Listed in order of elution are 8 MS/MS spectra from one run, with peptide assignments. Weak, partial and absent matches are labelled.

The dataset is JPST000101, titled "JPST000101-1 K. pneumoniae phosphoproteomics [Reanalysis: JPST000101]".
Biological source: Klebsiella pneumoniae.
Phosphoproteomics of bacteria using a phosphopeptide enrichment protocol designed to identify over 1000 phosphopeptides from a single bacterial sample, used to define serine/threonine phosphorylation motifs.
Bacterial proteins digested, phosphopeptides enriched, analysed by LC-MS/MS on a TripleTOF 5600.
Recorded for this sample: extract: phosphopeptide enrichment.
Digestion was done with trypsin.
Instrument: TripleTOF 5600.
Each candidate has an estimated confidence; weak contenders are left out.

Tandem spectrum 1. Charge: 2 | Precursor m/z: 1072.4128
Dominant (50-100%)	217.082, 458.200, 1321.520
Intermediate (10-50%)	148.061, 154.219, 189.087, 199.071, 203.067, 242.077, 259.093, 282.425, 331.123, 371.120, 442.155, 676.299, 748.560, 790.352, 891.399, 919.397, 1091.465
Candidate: (cam)-REDFANETADDSEAGDSEE
Estimated probability: 40%
Identified fragments:
| m/z | ion |
|---|---|
| 148.06 | y1+ +E |
| 458.20 | b3+ +(cam)-RED |
| 676.30 | b5+ +FA |
| 790.35 | b6+ +N |
| 919.40 | b7+ +E |
| 1091.47 | b9+ +TA |
| 1321.52 | b11+ +DD |
| 259.09 | y2-H2O+ |
| 891.40 | a7+ |
| 189.09 | internal-SE-CO |
| 199.07 | internal-SE-H2O |
| 203.07 | internal-DS |
| 217.08 | internal-SE |
| 331.12 | internal-AGDS |

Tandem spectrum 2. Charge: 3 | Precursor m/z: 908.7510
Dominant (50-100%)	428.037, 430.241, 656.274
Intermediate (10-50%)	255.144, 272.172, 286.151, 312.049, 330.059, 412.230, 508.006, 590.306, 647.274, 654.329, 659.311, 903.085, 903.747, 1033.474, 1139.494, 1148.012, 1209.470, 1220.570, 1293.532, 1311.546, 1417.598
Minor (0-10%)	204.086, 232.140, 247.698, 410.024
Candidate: REVRPPAGWEEPGSSNNSDNN(deam)GTPR
Estimated probability: 60%
Identified fragments:
| m/z | ion |
|---|---|
| 272.17 | y2+ +PR |
| 430.24 | y4+ +GT |
| 659.31 | y6+ +NN(deam) |
| 1417.60 | y14+ |
| 286.15 | b2+ +RE |
| 654.33 | b11++ |
| 1033.47 | b19++ |
| 1148.01 | b21++ +NN(deam) |
| 255.14 | y2-NH3+ |
| 412.23 | y4-H2O+ |
| 1139.49 | b21-NH3++ |
| 903.09 | p-NH3+++ |

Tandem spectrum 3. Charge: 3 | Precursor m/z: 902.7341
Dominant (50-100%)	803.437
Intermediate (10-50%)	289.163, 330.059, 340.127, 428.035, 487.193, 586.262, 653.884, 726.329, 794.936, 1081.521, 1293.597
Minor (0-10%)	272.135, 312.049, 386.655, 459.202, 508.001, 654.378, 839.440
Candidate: DSHFVFYNNTTSPDGAVQHQGDNR
Estimated probability: 90%
Elemental formula: C115H164N36O41
Calculated monoisotopic mass: 2705.1855 Da
Mass error: -1.8 ppm
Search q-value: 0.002
Specificity: one end was not made by the enzyme
Identified fragments:
| m/z | ion |
|---|---|
| 289.16 | y2+ +NR |
| 726.33 | y6+ |
| 1081.52 | y10+ |
| 1293.60 | y12+ +PD |
| 340.13 | b3+ +DSH |
| 487.19 | b4+ +F |
| 586.26 | b5+ +V |
| 272.14 | y2-NH3+ |
| 459.20 | a4+ |

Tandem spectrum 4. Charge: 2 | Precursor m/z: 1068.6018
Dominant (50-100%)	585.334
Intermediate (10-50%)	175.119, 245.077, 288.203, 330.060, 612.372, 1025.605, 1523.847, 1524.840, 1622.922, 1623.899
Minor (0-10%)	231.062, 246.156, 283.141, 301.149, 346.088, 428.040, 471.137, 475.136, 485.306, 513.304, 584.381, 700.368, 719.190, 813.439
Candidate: KGDVIVGANQQPVKNIADLR isolated at M+1
Estimated probability: 85%
Elemental formula: C92H159N29O29
Calculated monoisotopic mass: 2134.1859 Da
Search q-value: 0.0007
Identified fragments:
| m/z | ion |
|---|---|
| 175.12 | y1+ +R |
| 288.20 | y2+ +L |
| 1025.61 | y9+ |
| 1523.85 | y14+ |
| 1622.92 | y15+ +V |
| 301.15 | b3+ +KGD |
| 513.30 | b5+ +VI |
| 612.37 | b6+ +V |
| 283.14 | b3-H2O+ |
| 485.31 | a5+ |
| 584.38 | a6+ |
| 1524.84 | y14+ isotope |

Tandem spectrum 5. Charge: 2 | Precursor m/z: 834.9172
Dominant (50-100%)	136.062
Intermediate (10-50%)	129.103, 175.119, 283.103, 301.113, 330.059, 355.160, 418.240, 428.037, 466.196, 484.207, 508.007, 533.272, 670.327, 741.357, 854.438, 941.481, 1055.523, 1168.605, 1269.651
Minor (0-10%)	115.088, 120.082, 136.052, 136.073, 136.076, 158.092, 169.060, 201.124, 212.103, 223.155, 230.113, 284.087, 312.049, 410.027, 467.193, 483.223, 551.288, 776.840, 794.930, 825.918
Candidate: QGDVTLNSLAHDAATR
Estimated probability: 99%
Elemental formula: C68H113N23O26
Calculated monoisotopic mass: 1667.8227 Da
Mass error: -1.7 ppm
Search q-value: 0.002
Specificity: one end was not made by the enzyme
Identified fragments:
| m/z | ion |
|---|---|
| 175.12 | y1+ +R |
| 418.24 | y4+ +AAT |
| 533.27 | y5+ +D |
| 670.33 | y6+ +H |
| 741.36 | y7+ +A |
| 854.44 | y8+ +L |
| 941.48 | y9+ +S |
| 1055.52 | y10+ +N |
| 1168.61 | y11+ +L |
| 1269.65 | y12+ +T |
| 301.11 | b3+ +QGD |
| 169.06 | b2-NH3+ |
| 283.10 | b3-H2O+ |
| 284.09 | b3-NH3+ |
| 483.22 | b5-H2O+ |
| 484.21 | b5-NH3+ |
| 158.09 | a2+ |
| 825.92 | p-H2O++ |
| 201.12 | internal-VT |

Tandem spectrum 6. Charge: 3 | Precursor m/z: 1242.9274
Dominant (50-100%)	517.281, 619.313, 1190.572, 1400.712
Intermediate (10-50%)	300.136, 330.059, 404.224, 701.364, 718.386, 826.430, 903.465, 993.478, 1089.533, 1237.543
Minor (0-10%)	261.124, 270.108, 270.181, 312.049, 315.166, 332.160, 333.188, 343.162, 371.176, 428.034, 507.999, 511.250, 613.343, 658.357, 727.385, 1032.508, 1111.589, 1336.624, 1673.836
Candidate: VVASQGQGQSFEIQATSVEVTGWVEDPDTYPMAAK isolated at M+1
Estimated probability: 55%
Identified fragments:
| m/z | ion |
|---|---|
| 517.28 | y5+ |
| 993.48 | y9+ |
| 1237.54 | y11+ +ED |
| 1336.62 | y12+ +V |
| 270.18 | b3+ +VVA |
| 1089.53 | b11+ |
| 332.16 | y6-NH3++ |
| 300.14 | internal-PMA |
| 371.18 | internal-PMAA |

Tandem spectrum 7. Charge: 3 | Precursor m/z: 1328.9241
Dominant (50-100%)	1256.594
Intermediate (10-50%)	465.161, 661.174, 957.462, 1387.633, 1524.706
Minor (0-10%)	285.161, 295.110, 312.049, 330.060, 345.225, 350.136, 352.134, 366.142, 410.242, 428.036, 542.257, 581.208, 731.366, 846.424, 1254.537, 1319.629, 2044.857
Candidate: MYGEAQENVYYYITTLNENYHMPAMPEGAEEGIR isolated at M+1
Estimated probability: 65%
Not ruled out: MYGEAQEN(deam)VYYYITTLNENYHMPAMPEGAEEGIR, probability 10%; MYGEAQENVYYYITTLN(deam)ENYHMPAMPEGAEEGIR, probability 5%; MYGEAQENVYYYITTLNEN(deam)YHMPAMPEGAEEGIR, probability 5%
The 1 Da shift has two readings: isotope or deamidation.
Identified fragments for the leading candidate:
| m/z | ion |
|---|---|
| 345.23 | y3+ +GIR |
| 731.37 | y7+ |
| 957.46 | y9+ +PE |
| 1256.59 | y12+ +PAM |
| 1387.63 | y13+ +M |
| 295.11 | b2+ +MY |
| 352.13 | b3+ +G |
| 350.14 | internal-YGE |

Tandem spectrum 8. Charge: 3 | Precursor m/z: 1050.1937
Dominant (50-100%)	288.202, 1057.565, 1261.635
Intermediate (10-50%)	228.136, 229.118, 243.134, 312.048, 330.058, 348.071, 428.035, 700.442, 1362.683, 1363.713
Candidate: EIAQQTEETVVEVETVTGFGANDAILDIR isolated at M+1
Estimated probability: 50%
Identified fragments:
| m/z | ion |
|---|---|
| 288.20 | y2+ +IR |
| 700.44 | y6+ |
| 1057.57 | y10+ |
| 1261.64 | y12+ +GF |
| 1362.68 | y13+ +T |
| 243.13 | b2+ +EI |
| 229.12 | internal-VE |